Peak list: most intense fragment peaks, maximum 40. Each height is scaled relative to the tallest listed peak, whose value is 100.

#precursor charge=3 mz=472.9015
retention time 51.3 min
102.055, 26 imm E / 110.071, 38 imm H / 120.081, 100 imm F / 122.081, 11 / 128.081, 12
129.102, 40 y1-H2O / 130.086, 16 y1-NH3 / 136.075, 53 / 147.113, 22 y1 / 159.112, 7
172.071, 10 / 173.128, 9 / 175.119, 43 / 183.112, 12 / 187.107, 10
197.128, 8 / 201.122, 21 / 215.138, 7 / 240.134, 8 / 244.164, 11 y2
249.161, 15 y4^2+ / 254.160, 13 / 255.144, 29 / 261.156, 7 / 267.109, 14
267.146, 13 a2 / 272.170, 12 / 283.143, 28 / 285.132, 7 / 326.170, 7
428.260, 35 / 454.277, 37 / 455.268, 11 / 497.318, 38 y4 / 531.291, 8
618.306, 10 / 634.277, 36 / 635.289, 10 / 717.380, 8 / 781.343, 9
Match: FFHETEEPRPK - 90%
Chemical formula: C65H93N17O19
Theoretical neutral mass: 1415.6834 Da
Share of listed intensity explained: 39%
Organism: Callithrix jacchus

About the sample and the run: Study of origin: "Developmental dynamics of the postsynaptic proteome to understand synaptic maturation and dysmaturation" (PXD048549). The study's record names Callithrix jacchus and Mus musculus. Sample details: health: normal; time: adult; extract: postsynaptic density fraction. Digested with trypsin. MS instrument: Q Exactive HF-X | fragmentation: HCD.